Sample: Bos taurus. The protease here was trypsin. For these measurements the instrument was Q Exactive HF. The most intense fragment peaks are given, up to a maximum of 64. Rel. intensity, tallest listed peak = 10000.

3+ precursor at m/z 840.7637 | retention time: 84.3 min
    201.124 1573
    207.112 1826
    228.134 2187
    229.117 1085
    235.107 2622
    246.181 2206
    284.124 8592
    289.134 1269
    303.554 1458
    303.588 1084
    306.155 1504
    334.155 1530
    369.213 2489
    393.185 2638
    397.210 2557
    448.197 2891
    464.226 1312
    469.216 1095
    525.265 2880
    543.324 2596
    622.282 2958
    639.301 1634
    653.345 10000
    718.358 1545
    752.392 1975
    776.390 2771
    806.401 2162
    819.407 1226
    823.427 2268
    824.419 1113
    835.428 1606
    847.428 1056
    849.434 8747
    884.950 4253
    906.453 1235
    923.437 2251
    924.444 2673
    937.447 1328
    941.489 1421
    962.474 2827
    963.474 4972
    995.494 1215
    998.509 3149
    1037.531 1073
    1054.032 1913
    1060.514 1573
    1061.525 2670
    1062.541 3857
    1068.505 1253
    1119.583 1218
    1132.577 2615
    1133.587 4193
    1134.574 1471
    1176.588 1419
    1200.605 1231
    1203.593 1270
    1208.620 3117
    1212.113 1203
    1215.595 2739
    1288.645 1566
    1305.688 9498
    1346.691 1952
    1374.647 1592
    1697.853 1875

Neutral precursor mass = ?
Taking the proton mass 1.00728 off the m/z and then multiplying by 3 gives 2519.269 Da.

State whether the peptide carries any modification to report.
The answer is no.

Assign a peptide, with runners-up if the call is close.
PADLQNLAPGTHPPFITFNNEVK (prob. 99%)

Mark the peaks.
653.345 y11++; 1305.688 y11+; 849.434 y15++; 284.124 b3+; 884.950 y16++; 1062.541 y19++; 998.509 y18++; 1208.620 y10+; 622.282 b6-NH3+; 525.265 b5+; 1215.595 b12+; 1061.525 b11-NH3+; 393.185 PGTH internal; 397.210 b4+; 369.213 a4+; 823.427 b8+; 246.181 y2+; 228.134 NL internal; 806.401 b8-NH3+; 752.392 b7+; 1054.032 y19-NH3++; 1697.853 y15+; 639.301 b6+; 835.428 b16++; 201.124 DL-CO internal; 1288.645 y11-NH3+; 941.489 y17++; 1176.588 y21++; 1203.593 y22-NH3++; 1212.113 y22++; 229.117 DL internal

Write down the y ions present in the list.
y2, y10, y11, y15, y16, y17, y18, y19, y21 and y22.

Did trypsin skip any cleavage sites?
None present.